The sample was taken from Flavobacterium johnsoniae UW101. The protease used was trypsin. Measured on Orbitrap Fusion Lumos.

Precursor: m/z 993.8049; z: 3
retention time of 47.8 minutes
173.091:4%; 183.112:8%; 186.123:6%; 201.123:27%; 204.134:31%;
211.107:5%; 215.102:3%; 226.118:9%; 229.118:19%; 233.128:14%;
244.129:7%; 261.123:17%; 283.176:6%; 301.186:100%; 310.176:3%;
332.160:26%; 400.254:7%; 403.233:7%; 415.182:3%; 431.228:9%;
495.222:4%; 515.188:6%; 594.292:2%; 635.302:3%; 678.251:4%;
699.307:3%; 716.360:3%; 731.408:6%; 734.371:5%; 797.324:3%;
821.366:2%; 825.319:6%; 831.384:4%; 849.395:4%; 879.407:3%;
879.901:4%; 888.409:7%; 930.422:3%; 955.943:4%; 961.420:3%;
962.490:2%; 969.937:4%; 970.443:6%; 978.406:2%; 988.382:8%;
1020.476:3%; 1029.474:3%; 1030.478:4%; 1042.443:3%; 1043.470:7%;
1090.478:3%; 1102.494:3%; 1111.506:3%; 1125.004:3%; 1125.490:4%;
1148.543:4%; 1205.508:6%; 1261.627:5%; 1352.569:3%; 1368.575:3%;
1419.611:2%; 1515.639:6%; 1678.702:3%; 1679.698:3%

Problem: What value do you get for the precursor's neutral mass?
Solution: Taking the proton mass 1.00728 off the m/z and then multiplying by 3 gives 2978.393 Da.

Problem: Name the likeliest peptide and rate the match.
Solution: EVVDKYDIDAIHFDDYFYPYAVPGK
ID confidence: firm, 99%
Close rivals: nothing close

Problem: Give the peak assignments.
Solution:
mz,ion
186.12,y2-H2O
201.12,a2
204.13,y2
211.11,b2-H2O
215.10,internal-VD
229.12,b2
233.13,internal-YP-CO
244.13,internal-DK
261.12,internal-YP
283.18,y3-H2O
301.19,y3
310.18,b3-H2O
332.16,internal-PYA
400.25,y4
415.18,internal-DIDA
431.23,internal-PYAV
495.22,internal-YPYA
515.19,internal-HFDD
594.29,y10-NH3(2+)
716.36,b6-H2O
731.41,y7
734.37,b6
831.38,b7-H2O
849.40,b7
879.41,b15-H2O(2+)
879.90,b15-NH3(2+)
888.41,b15(2+)
961.42,b16-NH3(2+)
969.94,b16(2+)
970.44,b16(2+) 13C
1043.47,b17(2+)
1125.00,b18(2+)
1148.54,b10
1261.63,b11

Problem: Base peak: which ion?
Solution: The m/z 301.186 peak is y3, meaning the last 3 residues (PGK), charge 1+.